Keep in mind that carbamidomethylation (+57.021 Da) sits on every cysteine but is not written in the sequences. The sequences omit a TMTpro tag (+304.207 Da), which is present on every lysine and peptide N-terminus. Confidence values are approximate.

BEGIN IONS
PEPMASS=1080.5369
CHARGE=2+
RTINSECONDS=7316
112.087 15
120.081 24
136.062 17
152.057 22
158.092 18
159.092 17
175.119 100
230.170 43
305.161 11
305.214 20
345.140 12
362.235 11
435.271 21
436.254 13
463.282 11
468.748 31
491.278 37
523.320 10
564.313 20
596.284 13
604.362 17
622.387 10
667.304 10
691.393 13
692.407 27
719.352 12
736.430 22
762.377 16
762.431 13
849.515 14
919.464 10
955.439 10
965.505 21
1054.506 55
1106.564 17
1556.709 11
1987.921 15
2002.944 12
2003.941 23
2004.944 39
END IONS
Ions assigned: 175.119 (y(1)), 435.271 (y(3)), 564.313 (y(4)), 955.439 (y(7)), 1054.506 (y(8)), 1556.709 (y(13)), 362.235 (b(1)), 491.278 (b(2)), 604.362 (b(3)), 691.393 (b(4)), 762.431 (b(5)), 1106.564 (b(8)), 158.092 (y(1)-NH3), 305.161 (y(2)-NH3), 463.282 (a(2)), 345.140 (internal TQD), 112.087 (R-NH3 immonium), 120.081 (F immonium), 305.214 (intact tag)
Possible identities:
- GEISATQDVMMEEIFR (0.99)
Mods: only the fixed ones | Molecular formula: C86[13C]7H151N21[15N]2O31S2 | Calculated mass: 2159.0563 Da | Precursor mass error: +1.3 ppm | Bond coverage: 10 of 15 | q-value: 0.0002 | Protein match: Bleomycin hydrolase (BLMH, Q13867) | Position in protein: 203-218 | Species: Homo sapiens | Stretches of unproven order: T6-D8, M10-E12, I14-F15

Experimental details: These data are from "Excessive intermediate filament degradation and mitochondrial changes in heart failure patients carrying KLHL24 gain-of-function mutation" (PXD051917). The sample material stems from Homo sapiens. Digestion was done with trypsin. Acquired on Orbitrap Exploris 480 with HCD.